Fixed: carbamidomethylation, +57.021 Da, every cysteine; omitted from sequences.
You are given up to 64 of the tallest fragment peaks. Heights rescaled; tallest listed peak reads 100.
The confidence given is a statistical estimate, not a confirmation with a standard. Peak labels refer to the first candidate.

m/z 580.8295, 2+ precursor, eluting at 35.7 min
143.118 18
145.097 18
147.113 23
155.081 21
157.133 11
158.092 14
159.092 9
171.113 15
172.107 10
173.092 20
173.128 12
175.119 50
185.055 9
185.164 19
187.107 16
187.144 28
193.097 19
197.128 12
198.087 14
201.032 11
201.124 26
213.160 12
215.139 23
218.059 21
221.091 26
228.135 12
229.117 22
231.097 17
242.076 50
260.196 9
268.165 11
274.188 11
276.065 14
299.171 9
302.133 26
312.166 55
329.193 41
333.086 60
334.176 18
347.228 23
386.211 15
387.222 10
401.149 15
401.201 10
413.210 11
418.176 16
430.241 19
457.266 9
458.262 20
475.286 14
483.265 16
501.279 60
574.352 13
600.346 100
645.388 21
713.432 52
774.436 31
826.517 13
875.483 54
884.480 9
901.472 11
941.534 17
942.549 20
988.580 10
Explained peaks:
- 147.113: y(1) +K
- 260.196: y(2) +I
- 347.228: y(3) +S
- 475.286: y(4) +Q
- 574.352: y(5) +V
- 645.388: y(6) +A
- 774.436: y(7) +E
- 875.483: y(8) +T
- 988.580: y(9) +I
- 173.092: b(2) +AT
- 387.222: b(4) +IT
- 901.472: b(9)
- 458.262: y(4)-NH3
- 155.081: b(2)-H2O
- 268.165: b(3)-H2O
- 145.097: a(2)
- 299.171: int(AVQ)
- 302.133: int(TEA)
- 401.201: int(TEAV)
Call: ATITEAVQSIK
Match confidence: secure, 99%
Matched intensity: 25%
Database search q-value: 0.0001
Protein: Cytochrome c oxidase assembly protein COX20, mitochondrial (MMYC01_208393, A0A175VVW8)
Order not shown by the fragments: A1-T2

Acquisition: The sample was prepared from Madurella mycetomatis. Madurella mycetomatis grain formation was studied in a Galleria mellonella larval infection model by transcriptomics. Sample conditions: strain: MM55; material: mycelia; treatment: iron limitation; time: 7 days; medium: iron-deplete yeast nitrogen base with glucose and glutamine, pH 6.5; extract: SDS lysate, FASP tryptic digest. Proteins were subjected to digestion with trypsin. Which instrument and fragmentation? Q Exactive and HCD.